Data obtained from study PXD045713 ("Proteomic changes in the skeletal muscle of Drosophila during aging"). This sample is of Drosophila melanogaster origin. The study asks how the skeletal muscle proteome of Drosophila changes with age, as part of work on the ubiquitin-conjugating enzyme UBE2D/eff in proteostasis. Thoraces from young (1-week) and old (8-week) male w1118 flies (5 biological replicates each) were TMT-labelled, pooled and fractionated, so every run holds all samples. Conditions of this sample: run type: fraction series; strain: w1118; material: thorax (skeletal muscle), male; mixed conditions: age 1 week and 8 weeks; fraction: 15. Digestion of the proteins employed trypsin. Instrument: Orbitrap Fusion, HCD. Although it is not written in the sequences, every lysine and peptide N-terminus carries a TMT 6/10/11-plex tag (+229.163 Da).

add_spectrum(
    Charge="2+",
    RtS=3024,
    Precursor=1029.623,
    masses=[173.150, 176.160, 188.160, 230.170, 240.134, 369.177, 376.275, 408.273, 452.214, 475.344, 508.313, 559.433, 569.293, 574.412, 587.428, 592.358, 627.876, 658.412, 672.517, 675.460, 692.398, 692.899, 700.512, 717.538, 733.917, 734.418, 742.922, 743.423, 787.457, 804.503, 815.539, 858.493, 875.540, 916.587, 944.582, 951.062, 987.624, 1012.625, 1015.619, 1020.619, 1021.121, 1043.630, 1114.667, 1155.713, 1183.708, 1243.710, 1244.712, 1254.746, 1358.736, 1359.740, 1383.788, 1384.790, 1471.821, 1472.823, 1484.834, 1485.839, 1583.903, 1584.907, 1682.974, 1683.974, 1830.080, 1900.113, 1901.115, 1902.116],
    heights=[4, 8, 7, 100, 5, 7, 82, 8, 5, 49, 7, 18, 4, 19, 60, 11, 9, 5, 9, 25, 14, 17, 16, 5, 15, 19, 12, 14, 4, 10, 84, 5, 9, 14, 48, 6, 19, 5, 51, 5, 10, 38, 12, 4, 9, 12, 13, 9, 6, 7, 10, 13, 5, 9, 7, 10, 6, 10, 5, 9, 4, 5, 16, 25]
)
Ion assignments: y1 +K = 376.275, y2 +V = 475.344, y3 +V = 574.412, y4 +T = 675.460, y5 +E = 804.503, y6 +A = 875.540, y8 +PA = 1043.630, y9 +A = 1114.667, y10 +E = 1243.710, y11 +D = 1358.736, y12 +I = 1471.821, b1 +K = 587.428, b2 +I = 700.512, b3 +D = 815.539, b4 +E = 944.582, b5 +A = 1015.619, b7 +PA = 1183.708, b7^2+ = 592.358, b8 +A = 1254.746, b8^2+ = 627.876, b9 +E = 1383.788, b9^2+ = 692.398, b10 +T = 1484.834, b10^2+ = 742.922, b11 +V = 1583.903, b12 +V = 1682.974, b10-H2O^2+ = 733.917, a1 = 559.433, a2 = 672.517, a4 = 916.587, a5 = 987.624, a7 = 1155.713, p-H2O^2+ = 1020.619, int APA = 240.134, int EAPA = 369.177, int PAAETV = 569.293, tag ion = 230.170, b9^2+ M+1 = 692.899, b10-H2O^2+ M+1 = 734.418, b10^2+ M+1 = 743.423, p-H2O^2+ M+1 = 1021.121, y10 M+1 = 1244.712, y11 M+1 = 1359.740, b9 M+1 = 1384.790, y12 M+1 = 1472.823, b10 M+1 = 1485.839, b11 M+1 = 1584.907, b12 M+1 = 1683.974
Possible sequences:
* KIDEAPAAETVVK (confidence 0.99)
Formula: C84[13C]12H163N18[15N]3O27 | Calculated mass: 2057.2341 Da | Intensity explained: 89% | Backbone bonds with an ion: 11 of 12 | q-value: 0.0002 | Order taken from the database: P6-A7